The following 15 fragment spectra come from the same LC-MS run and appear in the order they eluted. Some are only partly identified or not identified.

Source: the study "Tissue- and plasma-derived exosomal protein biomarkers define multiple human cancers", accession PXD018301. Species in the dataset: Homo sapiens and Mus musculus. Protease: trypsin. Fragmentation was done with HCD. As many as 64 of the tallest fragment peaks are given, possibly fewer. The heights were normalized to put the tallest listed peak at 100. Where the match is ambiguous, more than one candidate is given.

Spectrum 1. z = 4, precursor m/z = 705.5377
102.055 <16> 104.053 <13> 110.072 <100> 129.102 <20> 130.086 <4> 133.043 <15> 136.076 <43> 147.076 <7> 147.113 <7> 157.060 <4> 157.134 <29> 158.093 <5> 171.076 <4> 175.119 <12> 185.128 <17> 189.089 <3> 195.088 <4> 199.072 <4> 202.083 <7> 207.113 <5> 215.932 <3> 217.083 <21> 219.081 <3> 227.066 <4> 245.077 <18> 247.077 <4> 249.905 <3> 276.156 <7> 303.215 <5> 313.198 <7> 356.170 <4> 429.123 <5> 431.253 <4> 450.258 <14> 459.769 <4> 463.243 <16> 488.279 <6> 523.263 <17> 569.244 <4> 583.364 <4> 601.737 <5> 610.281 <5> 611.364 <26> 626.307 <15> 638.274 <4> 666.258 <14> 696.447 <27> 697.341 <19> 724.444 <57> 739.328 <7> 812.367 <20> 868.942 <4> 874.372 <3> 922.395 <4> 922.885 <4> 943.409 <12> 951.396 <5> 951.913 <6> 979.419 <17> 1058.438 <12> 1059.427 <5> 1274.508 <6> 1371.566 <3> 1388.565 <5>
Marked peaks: {"147.113": "y1", "303.215": "y2", "463.243": "y3", "626.307": "y4", "697.341": "y5", "812.367": "y6", "943.409": "y7", "1058.438": "y8", "1274.508": "y10", "1388.565": "y11", "313.198": "b3", "450.258": "b4", "610.281": "b5", "739.328": "b6", "601.737": "b10++", "666.258": "b11++", "130.086": "y1-NH3", "129.102": "a2", "171.076": "int(ST-H2O)", "189.089": "int(ST)", "199.072": "int(TD-H2O)", "202.083": "int(NS)", "217.083": "int(TD)", "227.066": "int(DE-H2O)", "245.077": "int(DE)", "102.055": "imm E", "104.053": "imm M", "110.072": "imm H", "133.043": "imm C(cam)", "136.076": "imm Y"}
Possible sequences:
1) VGRHC[Carbamidomethyl]EC[Carbamidomethyl]STDEVNSEDMDAYC[Carbamidomethyl]RK isolated at M+1, near certain

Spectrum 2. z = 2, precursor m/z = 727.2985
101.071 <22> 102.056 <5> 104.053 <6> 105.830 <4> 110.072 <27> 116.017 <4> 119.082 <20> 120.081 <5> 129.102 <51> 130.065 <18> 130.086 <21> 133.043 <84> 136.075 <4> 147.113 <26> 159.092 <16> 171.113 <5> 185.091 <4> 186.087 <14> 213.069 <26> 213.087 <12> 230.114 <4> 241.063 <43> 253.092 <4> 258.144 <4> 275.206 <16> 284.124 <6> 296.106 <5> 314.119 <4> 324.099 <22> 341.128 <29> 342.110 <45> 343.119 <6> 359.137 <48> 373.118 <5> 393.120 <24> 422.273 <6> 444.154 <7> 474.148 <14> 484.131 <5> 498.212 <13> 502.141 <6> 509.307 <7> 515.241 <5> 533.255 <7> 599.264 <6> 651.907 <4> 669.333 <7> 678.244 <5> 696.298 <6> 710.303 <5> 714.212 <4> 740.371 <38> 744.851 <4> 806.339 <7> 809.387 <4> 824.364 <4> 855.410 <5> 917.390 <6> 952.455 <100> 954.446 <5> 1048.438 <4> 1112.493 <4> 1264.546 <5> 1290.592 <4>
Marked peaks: {"147.113": "y1", "275.206": "y2", "422.273": "y3", "509.307": "y4", "669.333": "y5", "740.371": "y6", "855.410": "y7", "952.455": "y8", "1112.493": "y9", "241.063": "b2", "342.110": "b3", "502.141": "b4", "714.212": "b6", "129.102": "y1-H2O", "130.086": "y1-NH3", "324.099": "b3-H2O", "484.131": "b4-H2O", "116.017": "a1", "213.069": "a2", "314.119": "a3", "474.148": "a4", "185.091": "int(PD-CO)", "213.087": "int(PD)", "284.124": "int(PDA)", "341.128": "int(PTC[Carbamidomethyl]-H2O)", "359.137": "int(PTC[Carbamidomethyl])", "373.118": "int(C[Carbamidomethyl]PD)", "444.154": "int(C[Carbamidomethyl]PDA)", "120.081": "imm F", "133.043": "imm C(cam)"}
Possible sequences:
1) C[Pyro-carbamidomethyl]PTC[Carbamidomethyl]PDAC[Carbamidomethyl]SFKK, likely

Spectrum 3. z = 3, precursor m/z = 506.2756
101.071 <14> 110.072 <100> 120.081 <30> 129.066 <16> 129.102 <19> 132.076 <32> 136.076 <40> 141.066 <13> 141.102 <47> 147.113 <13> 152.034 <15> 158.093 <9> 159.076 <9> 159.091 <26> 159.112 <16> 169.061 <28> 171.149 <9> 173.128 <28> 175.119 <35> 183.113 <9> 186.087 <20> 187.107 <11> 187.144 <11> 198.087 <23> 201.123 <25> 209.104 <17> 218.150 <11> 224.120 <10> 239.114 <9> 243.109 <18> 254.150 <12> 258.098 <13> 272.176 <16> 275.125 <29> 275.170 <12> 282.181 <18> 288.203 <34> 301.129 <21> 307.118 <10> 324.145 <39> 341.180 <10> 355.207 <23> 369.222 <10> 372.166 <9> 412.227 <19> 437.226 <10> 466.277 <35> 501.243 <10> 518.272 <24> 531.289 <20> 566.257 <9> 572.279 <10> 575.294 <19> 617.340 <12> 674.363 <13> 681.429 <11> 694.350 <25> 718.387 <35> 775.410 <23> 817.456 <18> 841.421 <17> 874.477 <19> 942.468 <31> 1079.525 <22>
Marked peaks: {"147.113": "y1", "218.150": "y2", "412.227": "y3", "575.294": "y4", "674.363": "y5", "775.410": "y6", "874.477": "y7", "186.087": "b2", "243.109": "b3", "129.102": "y1-H2O", "201.123": "y2-NH3", "169.061": "b2-NH3", "158.093": "a2", "101.071": "imm Q", "110.072": "imm H", "136.076": "imm Y"}
Possible sequences:
1) GQGTLSVVTVYH[Carbamidomethyl]AK, toss-up
2) [Carbamidomethyl]-GQGTLSVVTVYHAK, long shot

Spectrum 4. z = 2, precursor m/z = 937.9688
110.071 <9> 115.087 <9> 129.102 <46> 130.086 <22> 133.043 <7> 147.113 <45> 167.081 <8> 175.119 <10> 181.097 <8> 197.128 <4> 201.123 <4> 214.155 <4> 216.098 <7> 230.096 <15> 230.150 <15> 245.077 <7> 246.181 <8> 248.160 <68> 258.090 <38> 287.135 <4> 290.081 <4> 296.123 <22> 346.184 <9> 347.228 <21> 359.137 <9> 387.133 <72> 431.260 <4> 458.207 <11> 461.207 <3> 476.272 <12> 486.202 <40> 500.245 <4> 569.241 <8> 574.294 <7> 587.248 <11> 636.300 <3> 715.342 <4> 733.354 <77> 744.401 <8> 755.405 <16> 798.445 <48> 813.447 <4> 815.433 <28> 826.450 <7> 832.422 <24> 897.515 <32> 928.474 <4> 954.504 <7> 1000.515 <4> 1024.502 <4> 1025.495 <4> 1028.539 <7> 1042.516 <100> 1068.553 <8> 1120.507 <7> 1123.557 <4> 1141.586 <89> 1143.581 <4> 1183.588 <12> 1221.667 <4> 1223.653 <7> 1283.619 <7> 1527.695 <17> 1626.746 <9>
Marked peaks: {"147.113": "y1", "248.160": "y2", "347.228": "y3", "476.272": "y4", "636.300": "y5", "733.354": "y6", "832.422": "y7", "815.433": "y14++", "245.077": "b2", "500.245": "b4", "813.447": "b7", "1042.516": "b9", "1141.586": "b10", "1527.695": "b13", "129.102": "y1-H2O", "130.086": "y1-NH3", "230.150": "y2-H2O", "715.342": "y6-H2O", "1024.502": "b9-H2O", "1025.495": "b9-NH3", "197.128": "int(VP)", "201.123": "int(VT)", "230.096": "int(PC[Carbamidomethyl]-CO)", "258.090": "int(PC[Carbamidomethyl])", "290.081": "int(C[Carbamidomethyl]E)", "387.133": "int(PC[Carbamidomethyl]E)", "486.202": "int(VPC[Carbamidomethyl]E)", "587.248": "int(PC[Carbamidomethyl]EVT)", "133.043": "imm C(cam)"}
Possible sequences:
1) EDVRVTLNDVPC[Carbamidomethyl]EVTK isolated at M+1, near certain

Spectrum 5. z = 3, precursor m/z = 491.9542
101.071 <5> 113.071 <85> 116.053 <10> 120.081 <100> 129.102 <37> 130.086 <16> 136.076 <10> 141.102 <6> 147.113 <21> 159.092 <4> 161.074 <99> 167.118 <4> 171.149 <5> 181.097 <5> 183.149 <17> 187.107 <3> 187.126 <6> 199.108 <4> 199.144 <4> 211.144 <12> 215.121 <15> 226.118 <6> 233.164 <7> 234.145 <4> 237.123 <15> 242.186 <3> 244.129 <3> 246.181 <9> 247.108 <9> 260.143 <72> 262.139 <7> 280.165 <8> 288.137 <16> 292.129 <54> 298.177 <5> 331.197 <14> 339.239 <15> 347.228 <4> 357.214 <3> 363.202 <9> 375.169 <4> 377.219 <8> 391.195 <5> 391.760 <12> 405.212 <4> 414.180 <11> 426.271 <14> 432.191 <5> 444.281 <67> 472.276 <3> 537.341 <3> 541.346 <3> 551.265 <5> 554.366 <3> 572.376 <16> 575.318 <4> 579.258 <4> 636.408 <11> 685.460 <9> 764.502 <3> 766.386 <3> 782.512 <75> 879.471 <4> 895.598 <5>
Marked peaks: {"147.113": "y1", "246.181": "y2", "347.228": "y3", "444.281": "y4", "572.376": "y5", "685.460": "y6", "782.512": "y7", "391.760": "y7++", "895.598": "y8", "288.137": "b2", "375.169": "b3", "432.191": "b4", "579.258": "b5", "129.102": "y1-H2O", "130.086": "y1-NH3", "426.271": "y4-H2O", "554.366": "y5-H2O", "764.502": "y7-H2O", "541.346": "y10-H2O++", "414.180": "b4-H2O", "260.143": "a2", "551.265": "a5", "181.097": "int(PT-H2O)", "183.149": "int(IP-CO)", "199.108": "int(PT)", "211.144": "int(IP)", "242.186": "int(LK)", "280.165": "int(PTV-H2O)", "292.129": "int(SGF)", "298.177": "int(PTV)", "339.239": "int(PLK)", "405.212": "int(LSGF)", "537.341": "int(PLKPT)", "636.408": "int(PLKPTV)", "120.081": "imm F"}
Possible sequences:
1) [Carbamyl]-MLSGFIPLKPTVK, very likely

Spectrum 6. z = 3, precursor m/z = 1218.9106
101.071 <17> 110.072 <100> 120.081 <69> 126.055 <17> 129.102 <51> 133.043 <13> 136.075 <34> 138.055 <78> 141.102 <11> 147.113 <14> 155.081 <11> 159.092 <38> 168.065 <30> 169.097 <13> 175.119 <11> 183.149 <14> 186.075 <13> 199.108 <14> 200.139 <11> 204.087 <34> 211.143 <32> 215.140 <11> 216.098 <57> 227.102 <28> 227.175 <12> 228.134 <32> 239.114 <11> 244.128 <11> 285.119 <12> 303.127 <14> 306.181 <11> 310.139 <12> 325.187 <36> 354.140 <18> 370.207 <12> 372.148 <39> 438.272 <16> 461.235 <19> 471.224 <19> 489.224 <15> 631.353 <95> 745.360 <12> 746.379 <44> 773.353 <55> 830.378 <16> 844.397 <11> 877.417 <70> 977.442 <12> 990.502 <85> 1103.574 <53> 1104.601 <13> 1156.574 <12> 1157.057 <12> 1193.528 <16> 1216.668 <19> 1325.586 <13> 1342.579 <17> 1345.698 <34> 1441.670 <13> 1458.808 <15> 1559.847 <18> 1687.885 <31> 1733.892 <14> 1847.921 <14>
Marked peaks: {"147.113": "y1", "631.353": "y5", "746.379": "y6", "877.417": "y7", "990.502": "y8", "1103.574": "y9", "1216.668": "y10", "1345.698": "y11", "1458.808": "y12", "1559.847": "y13", "1687.885": "y14", "1847.921": "y15", "1156.574": "y19++", "216.098": "b2", "303.127": "b3", "489.224": "b5", "773.353": "b7", "830.378": "b8", "977.442": "b9", "1342.579": "b12", "129.102": "y1-H2O", "244.128": "y2-H2O", "285.119": "b3-H2O", "372.148": "b4-H2O", "471.224": "b5-H2O", "1193.528": "b11-H2O", "1325.586": "b12-NH3", "461.235": "a5", "745.360": "a7", "199.108": "int(PE-CO)", "215.140": "int(TL)", "227.102": "int(PE)", "227.175": "int(LL)", "239.114": "int(TH)", "101.071": "imm Q", "110.072": "imm H", "120.081": "imm F", "133.043": "imm C(cam)"}
Possible sequences:
1) SQSSVFHGFFSMPETHC[Carbamidomethyl]QTLELLLMDNVRDK isolated at M+1, near certain

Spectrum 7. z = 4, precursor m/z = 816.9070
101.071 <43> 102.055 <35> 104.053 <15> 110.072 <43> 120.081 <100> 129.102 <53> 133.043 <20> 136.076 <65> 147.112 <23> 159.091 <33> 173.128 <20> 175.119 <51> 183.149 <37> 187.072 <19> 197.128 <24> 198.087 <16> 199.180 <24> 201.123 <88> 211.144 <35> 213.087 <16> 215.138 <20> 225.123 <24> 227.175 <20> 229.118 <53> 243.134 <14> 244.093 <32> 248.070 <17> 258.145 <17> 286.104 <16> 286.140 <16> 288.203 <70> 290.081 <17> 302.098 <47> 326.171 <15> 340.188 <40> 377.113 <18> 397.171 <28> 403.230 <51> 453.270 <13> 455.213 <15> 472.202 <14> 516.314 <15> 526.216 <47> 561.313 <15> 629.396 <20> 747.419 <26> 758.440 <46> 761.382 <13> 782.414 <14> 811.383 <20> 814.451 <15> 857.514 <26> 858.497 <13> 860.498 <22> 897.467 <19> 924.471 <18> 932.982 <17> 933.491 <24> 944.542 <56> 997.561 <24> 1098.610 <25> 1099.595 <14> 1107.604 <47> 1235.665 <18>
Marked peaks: {"175.119": "y1", "288.203": "y2", "561.313": "y4", "747.419": "y6", "860.498": "y7", "997.561": "y8", "1098.610": "y9", "1235.665": "y10", "782.414": "y13++", "897.467": "y15++", "932.982": "y16++", "229.118": "b2", "472.202": "b4", "811.383": "b7", "924.471": "b8", "201.123": "a2", "326.171": "int(DPL)", "340.188": "int(PLE)", "377.113": "int(SC[Carbamidomethyl]E)", "453.270": "int(PLEL)", "455.213": "int(DPLE)", "101.071": "imm Q", "102.055": "imm E", "110.072": "imm H", "133.043": "imm C(cam)", "159.091": "imm W", "933.491": "y16++ iso1"}
Possible sequences:
1) VEQDPLELSC[Carbamidomethyl]EVATETVQHTHLSVSWLR isolated at M+1, near certain

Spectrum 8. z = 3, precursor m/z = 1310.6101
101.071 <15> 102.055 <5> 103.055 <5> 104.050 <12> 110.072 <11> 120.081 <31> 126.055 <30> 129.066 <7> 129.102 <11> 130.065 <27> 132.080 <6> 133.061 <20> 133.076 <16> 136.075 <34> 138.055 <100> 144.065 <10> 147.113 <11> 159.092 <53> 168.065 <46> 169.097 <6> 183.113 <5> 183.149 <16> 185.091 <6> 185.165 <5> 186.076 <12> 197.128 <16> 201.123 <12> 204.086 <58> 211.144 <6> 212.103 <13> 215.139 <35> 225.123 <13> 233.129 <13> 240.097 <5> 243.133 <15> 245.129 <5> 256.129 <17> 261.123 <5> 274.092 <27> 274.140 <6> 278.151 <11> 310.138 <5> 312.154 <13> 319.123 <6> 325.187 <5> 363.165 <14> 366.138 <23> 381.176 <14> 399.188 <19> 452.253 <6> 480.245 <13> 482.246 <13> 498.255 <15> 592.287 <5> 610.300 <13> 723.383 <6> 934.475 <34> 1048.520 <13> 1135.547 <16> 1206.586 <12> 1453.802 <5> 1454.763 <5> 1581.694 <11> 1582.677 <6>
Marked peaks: {"147.113": "y1", "278.151": "y2", "482.246": "y4", "610.300": "y5", "723.383": "y6", "934.475": "y8", "1048.520": "y9", "1135.547": "y10", "1206.586": "y11", "243.133": "b2", "129.102": "y1-H2O", "261.123": "y2-NH3", "225.123": "b2-H2O", "312.154": "b3-H2O", "399.188": "b4-H2O", "498.255": "b5-H2O", "102.055": "a1", "215.139": "a2", "256.129": "int(SSV-H2O)", "274.140": "int(SSV)", "325.187": "int(PNI)", "101.071": "imm Q", "104.050": "imm M", "110.072": "imm H", "120.081": "imm F", "159.092": "imm W"}
Possible sequences:
1) EISSVFPDQFIHLGGDEVEFQC[Carbamidomethyl]WASNPNIQGFMK isolated at M+3, likely

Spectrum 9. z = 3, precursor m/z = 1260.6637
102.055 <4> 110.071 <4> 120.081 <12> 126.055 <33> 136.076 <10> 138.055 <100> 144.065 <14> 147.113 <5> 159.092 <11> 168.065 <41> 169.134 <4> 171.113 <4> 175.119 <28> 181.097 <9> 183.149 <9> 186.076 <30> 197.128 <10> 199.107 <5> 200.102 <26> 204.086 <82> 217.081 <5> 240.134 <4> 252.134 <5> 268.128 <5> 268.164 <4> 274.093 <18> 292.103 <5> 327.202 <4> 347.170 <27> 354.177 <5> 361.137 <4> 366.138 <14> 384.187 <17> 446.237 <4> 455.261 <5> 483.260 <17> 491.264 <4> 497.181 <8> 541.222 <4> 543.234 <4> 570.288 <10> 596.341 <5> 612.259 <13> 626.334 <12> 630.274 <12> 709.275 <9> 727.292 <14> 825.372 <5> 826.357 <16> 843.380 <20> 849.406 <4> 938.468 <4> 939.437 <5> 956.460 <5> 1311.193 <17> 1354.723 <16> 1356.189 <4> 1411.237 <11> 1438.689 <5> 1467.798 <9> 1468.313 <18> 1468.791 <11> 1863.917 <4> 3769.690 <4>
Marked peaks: {"175.119": "y1", "626.334": "y5", "1311.193": "y25++", "1354.723": "y26++", "1411.237": "y27++", "1467.798": "y28++", "361.137": "b4", "630.274": "b7", "843.380": "b9", "956.460": "b10", "541.222": "b6-H2O", "612.259": "b7-H2O", "727.292": "b8-NH3", "825.372": "b9-H2O", "826.357": "b9-NH3", "938.468": "b10-H2O", "939.437": "b10-NH3", "327.202": "int(NVL)", "384.187": "int(PTAN)", "596.341": "int(PTANVL)", "102.055": "imm E", "110.071": "imm H", "1468.313": "y28++ iso1"}
Possible sequences:
1) SGESPTANVLLSPLSVATALSALSLGAEQRTESNIHR isolated at M+3, toss-up

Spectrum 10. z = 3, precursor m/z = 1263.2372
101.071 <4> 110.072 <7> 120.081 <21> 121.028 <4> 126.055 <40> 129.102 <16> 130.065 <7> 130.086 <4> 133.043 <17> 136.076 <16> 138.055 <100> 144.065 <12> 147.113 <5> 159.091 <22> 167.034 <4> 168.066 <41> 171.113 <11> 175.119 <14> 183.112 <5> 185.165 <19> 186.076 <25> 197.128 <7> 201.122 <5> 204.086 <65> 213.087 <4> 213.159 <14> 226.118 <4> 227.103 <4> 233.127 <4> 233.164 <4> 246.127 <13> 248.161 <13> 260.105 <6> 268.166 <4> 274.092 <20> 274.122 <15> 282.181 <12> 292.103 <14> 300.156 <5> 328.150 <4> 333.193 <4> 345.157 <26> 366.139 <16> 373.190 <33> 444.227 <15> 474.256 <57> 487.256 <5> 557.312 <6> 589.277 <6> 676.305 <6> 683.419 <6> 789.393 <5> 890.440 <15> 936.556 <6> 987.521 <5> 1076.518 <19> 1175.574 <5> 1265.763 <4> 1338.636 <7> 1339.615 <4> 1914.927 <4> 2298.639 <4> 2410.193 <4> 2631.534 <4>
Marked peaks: {"147.113": "y1", "248.161": "y2", "474.256": "y4", "589.277": "y5", "676.305": "y6", "789.393": "y7", "890.440": "y8", "1076.518": "y9", "1175.574": "y10", "1338.636": "y11", "213.159": "b2", "373.190": "b3", "557.312": "b5", "129.102": "y1-H2O", "130.086": "y1-NH3", "185.165": "a2", "328.150": "int(PET)", "345.157": "int(C[Carbamidomethyl]LA)", "444.227": "int(VC[Carbamidomethyl]LA)", "110.072": "imm H", "120.081": "imm F", "133.043": "imm C(cam)", "136.076": "imm Y", "159.091": "imm W"}
Possible sequences:
1) IVC[Carbamidomethyl]LAWSPDNEHFASGGMDMMVYVWTLSDPETK isolated at M+1, very likely

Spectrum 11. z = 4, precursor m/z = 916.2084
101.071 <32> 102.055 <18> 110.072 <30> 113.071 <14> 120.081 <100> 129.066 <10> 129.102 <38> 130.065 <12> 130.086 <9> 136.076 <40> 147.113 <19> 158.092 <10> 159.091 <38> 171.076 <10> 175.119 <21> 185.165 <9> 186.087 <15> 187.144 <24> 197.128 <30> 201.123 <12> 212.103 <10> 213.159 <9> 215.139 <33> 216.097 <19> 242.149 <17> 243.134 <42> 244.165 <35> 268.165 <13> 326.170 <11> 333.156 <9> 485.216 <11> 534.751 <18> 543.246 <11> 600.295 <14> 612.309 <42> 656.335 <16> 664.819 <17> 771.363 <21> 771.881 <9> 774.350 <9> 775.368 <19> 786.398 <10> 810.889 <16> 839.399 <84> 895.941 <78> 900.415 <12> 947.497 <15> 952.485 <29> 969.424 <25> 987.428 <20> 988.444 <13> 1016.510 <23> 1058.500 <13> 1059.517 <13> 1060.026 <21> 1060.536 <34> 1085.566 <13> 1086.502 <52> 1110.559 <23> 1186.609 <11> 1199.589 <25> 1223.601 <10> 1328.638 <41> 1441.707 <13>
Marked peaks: {"175.119": "y1", "1223.601": "y9", "612.309": "y9++", "775.368": "y12++", "810.889": "y13++", "839.399": "y14++", "895.941": "y15++", "952.485": "y16++", "1016.510": "y17++", "1060.026": "y18++", "1110.559": "y19++", "543.246": "b5", "656.335": "b6", "771.363": "b7", "900.415": "b8", "987.428": "b9", "1086.502": "b10", "1199.589": "b11", "600.295": "b11++", "1328.638": "b12", "664.819": "b12++", "1441.707": "b13", "771.881": "b14++", "158.092": "y1-NH3", "774.350": "y5-NH3", "1059.517": "y8-NH3", "969.424": "b9-H2O", "485.216": "b9-H2O++", "534.751": "b10-H2O++", "129.066": "int(AG)", "185.165": "int(VL-CO)", "186.087": "int(AN)", "187.144": "int(LT-CO)", "197.128": "int(LT-H2O)", "212.103": "int(NP)", "213.159": "int(VL)", "215.139": "int(LT)", "216.097": "int(SQ)", "242.149": "int(QI)", "243.134": "int(EL)", "101.071": "imm Q", "102.055": "imm E", "120.081": "imm F", "159.091": "imm W", "1060.536": "y18++ iso1"}
Possible sequences:
1) REAGELDESVLELTSQILGANPDFATLWNC[Carbamidomethyl]RR isolated at M+1, likely
2) RQ[Deamidated]AGELDESVLELTSQILGANPDFATLWNC[Carbamidomethyl]RR isolated at M+1, long shot

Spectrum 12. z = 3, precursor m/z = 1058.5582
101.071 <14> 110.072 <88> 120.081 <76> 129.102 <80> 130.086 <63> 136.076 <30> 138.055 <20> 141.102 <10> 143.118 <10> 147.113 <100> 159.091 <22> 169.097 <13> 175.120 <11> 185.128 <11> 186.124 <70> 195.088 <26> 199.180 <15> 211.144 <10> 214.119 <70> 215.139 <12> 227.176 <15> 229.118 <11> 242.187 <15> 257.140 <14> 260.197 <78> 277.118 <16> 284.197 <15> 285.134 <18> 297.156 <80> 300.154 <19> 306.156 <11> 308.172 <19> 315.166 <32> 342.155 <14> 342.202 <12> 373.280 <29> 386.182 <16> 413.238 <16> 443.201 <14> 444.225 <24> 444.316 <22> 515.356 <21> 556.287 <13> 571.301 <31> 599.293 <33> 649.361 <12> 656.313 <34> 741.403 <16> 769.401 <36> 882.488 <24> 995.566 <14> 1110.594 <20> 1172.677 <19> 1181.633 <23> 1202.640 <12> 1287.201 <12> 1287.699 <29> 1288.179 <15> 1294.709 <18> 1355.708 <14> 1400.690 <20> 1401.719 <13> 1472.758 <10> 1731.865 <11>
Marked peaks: {"147.113": "y1", "260.197": "y2", "373.280": "y3", "444.316": "y4", "515.356": "y5", "1172.677": "y10", "1287.699": "y11", "1287.201": "y23++", "1355.708": "y24++", "214.119": "b2", "315.166": "b3", "599.293": "b5", "300.154": "b5++", "656.313": "b6", "769.401": "b7", "882.488": "b8", "995.566": "b9", "1110.594": "b10", "1181.633": "b11", "1294.709": "b12", "129.102": "y1-H2O", "130.086": "y1-NH3", "242.187": "y2-H2O", "297.156": "b3-H2O", "444.225": "b4-H2O", "186.124": "a2", "571.301": "a5", "741.403": "a7", "185.128": "int(AL)", "195.088": "int(HG)", "199.180": "int(IL-CO)", "227.176": "int(IL)", "229.118": "int(LD)", "257.140": "int(FH-CO)", "277.118": "int(FE)", "284.197": "int(GIL)", "285.134": "int(FH)", "308.172": "int(HGI)", "342.155": "int(FHG)", "342.202": "int(LLD)", "386.182": "int(TFH)", "413.238": "int(LLDA)", "443.201": "int(TFHG)", "110.072": "imm H", "120.081": "imm F", "159.091": "imm W"}
Possible sequences:
1) NVTFHGILLDALFEEANDSWREVAALLK isolated at M+2, very likely

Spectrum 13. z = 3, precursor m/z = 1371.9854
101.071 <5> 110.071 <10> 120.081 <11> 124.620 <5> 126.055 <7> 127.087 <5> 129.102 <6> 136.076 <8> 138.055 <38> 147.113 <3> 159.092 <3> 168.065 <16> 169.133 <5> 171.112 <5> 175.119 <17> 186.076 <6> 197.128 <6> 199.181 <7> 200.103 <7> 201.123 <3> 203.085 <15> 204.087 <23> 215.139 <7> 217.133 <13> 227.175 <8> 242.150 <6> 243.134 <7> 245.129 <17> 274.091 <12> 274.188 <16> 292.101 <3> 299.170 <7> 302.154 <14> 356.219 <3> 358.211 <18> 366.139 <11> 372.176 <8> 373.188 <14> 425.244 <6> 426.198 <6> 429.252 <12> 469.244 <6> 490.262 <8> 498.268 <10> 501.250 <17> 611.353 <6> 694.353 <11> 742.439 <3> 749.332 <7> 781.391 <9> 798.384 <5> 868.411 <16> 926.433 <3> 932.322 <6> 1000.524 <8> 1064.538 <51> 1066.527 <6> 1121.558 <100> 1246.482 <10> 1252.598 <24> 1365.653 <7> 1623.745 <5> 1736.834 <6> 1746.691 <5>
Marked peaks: {"175.119": "y1", "274.188": "y2", "490.262": "y4", "694.353": "y6", "781.391": "y7", "868.411": "y8", "1064.538": "y10", "1121.558": "y11", "1252.598": "y12", "1623.745": "y15", "1736.834": "y16", "203.085": "b2", "302.154": "b3", "373.188": "b4", "501.250": "b5", "798.384": "b8", "926.433": "b9", "1246.482": "b11", "426.198": "y8-NH3++", "169.133": "int(PV-CO)", "171.112": "int(VA)", "197.128": "int(PV)", "199.181": "int(IL-CO)", "200.103": "int(AQ)", "201.123": "int(SI)", "215.139": "int(LE-CO)", "217.133": "int(PF-CO)", "227.175": "int(IL)", "243.134": "int(LE)", "245.129": "int(PF)", "299.170": "int(VAQ)", "356.219": "int(ILE)", "358.211": "int(PFL)", "372.176": "int(LEE)", "429.252": "int(PFLA)", "101.071": "imm Q", "120.081": "imm F"}
Possible sequences:
1) AMVAQPAEQC[Carbamidomethyl]C[Carbamidomethyl]GESVQPFLASILEELMGPVSSGFSEVR isolated at M+3, near certain

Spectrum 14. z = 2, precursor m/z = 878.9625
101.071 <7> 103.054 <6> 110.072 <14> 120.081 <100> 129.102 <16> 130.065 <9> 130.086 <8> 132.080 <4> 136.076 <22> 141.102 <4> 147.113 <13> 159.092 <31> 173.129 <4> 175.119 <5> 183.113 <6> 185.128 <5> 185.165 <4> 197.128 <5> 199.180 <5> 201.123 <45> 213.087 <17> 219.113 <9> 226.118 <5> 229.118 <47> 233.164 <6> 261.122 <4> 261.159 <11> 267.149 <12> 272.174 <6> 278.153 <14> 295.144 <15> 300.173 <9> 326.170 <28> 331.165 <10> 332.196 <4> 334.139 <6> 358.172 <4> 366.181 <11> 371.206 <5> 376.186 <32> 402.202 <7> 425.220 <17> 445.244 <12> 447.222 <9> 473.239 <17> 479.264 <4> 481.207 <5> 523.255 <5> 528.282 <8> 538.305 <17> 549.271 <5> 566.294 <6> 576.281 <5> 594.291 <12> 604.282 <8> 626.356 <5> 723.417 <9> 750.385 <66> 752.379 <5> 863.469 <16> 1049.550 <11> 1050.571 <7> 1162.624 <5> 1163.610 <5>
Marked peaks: {"147.113": "y1", "278.153": "y2", "425.220": "y3", "538.305": "y4", "750.385": "y6", "863.469": "y7", "1049.550": "y8", "1162.624": "y9", "229.118": "b2", "376.186": "b3", "523.255": "b4", "594.291": "b5", "129.102": "y1-H2O", "130.086": "y1-NH3", "358.172": "b3-H2O", "576.281": "b5-H2O", "201.123": "a2", "566.294": "a5", "185.128": "int(AL)", "213.087": "int(PD)", "219.113": "int(FA)", "233.164": "int(LF-CO)", "261.159": "int(LF)", "267.149": "int(FF-CO)", "272.174": "int(LW-CO)", "295.144": "int(FF)", "300.173": "int(LW)", "326.170": "int(IPD)", "332.196": "int(FAL)", "366.181": "int(FFA)", "371.206": "int(ALW)", "473.239": "int(PDLF)", "479.264": "int(LFFA)", "604.282": "int(PDLFM)", "120.081": "imm F", "159.092": "imm W"}
Possible sequences:
1) DLFFALWIPDLFMK isolated at M+1, near certain

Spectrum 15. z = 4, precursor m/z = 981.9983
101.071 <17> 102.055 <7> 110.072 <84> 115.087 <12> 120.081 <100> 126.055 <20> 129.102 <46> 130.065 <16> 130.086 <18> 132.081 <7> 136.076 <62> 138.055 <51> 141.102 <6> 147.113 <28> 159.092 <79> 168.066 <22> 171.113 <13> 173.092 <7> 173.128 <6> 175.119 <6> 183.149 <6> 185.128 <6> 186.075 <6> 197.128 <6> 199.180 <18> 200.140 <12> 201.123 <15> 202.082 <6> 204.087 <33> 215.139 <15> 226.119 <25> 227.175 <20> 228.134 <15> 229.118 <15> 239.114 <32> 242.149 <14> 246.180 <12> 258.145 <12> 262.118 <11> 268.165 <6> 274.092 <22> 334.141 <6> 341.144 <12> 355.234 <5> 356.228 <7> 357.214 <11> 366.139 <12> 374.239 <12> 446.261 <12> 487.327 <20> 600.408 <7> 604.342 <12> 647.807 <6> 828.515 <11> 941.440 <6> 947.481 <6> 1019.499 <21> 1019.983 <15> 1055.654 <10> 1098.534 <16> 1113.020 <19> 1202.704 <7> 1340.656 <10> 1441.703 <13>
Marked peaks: {"147.113": "y1", "246.180": "y2", "374.239": "y3", "487.327": "y4", "600.408": "y5", "828.515": "y7", "1055.654": "y9", "1202.704": "y10", "941.440": "b15++", "1019.499": "b17++", "129.102": "y1-H2O", "130.086": "y1-NH3", "356.228": "y3-H2O", "357.214": "y3-NH3", "341.144": "int(PQD)", "355.234": "int(ILQ)", "101.071": "imm Q", "102.055": "imm E", "120.081": "imm F", "159.092": "imm W"}
Possible sequences:
1) RRWVTFC[Carbamidomethyl]SAEWPTFGVGWPQDGTFNLDIILQVK isolated at M+1, very likely